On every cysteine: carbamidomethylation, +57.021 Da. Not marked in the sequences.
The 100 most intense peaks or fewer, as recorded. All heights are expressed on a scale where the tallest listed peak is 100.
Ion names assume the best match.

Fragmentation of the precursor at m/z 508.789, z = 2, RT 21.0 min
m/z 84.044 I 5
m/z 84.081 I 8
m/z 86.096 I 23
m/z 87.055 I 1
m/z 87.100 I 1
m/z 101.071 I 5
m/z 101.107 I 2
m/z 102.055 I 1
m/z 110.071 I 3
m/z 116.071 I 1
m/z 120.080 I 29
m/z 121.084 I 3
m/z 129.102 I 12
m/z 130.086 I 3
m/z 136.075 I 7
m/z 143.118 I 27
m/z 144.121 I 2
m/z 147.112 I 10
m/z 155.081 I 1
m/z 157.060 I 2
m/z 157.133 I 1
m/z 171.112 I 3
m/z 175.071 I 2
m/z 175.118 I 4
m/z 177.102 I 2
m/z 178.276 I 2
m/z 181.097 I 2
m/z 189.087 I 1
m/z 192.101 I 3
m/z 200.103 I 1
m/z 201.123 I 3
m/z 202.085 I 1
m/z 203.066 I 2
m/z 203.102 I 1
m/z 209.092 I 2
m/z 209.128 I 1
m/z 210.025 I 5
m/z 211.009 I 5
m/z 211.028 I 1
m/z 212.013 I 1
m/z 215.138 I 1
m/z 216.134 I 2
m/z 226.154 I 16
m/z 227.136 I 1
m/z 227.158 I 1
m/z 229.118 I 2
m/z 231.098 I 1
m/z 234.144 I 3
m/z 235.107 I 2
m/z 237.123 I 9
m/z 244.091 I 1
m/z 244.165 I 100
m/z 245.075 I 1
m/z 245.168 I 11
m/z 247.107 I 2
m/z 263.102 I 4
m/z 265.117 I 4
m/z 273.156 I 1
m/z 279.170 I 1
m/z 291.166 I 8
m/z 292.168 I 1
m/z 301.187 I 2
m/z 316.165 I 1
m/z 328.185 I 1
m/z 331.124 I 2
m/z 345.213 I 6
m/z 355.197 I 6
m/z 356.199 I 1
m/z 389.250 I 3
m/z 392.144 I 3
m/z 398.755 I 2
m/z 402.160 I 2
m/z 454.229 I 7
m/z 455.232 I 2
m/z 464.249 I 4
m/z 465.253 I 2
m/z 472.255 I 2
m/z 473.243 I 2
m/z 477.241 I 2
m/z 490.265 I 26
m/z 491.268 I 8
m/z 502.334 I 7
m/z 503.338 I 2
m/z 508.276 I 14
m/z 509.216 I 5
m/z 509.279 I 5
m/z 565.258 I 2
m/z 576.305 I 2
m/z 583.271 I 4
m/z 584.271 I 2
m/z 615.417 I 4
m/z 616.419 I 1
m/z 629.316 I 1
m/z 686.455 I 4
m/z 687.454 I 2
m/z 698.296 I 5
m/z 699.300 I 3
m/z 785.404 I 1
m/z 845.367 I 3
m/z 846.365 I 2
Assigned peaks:
175.118: y1
389.250: y3
502.334: y4
615.417: y5
686.455: y6
203.066: b2
331.124: b3
402.160: b4
398.755: y7-H2O++
175.071: a2
84.044: Imm-Q-NH3
86.096: Imm-L/I
101.071: Imm-Q
87.100: Imm-L/I iso1
503.338: y4 iso1
616.419: y5 iso1
687.454: y6 iso1
Best match: SDQAIITLR [strong]
Calculated monoisotopic mass: 1015.5662 Da
Explained intensity: 14%
Bond coverage: 6 of 8
Protein match: Basigin (BSG, P35613)
Residues: 309-317
Taxon: Homo sapiens
Precursor neutral mass: 1015.563 Da

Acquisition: Sample organism: Homo sapiens. Sample conditions: material: conditioned medium; strain: follower subpopulation. Enzyme: trypsin. Instrument = Thermo Orbitrap Fusion Lumos Tribrid; fragmentation = HCD.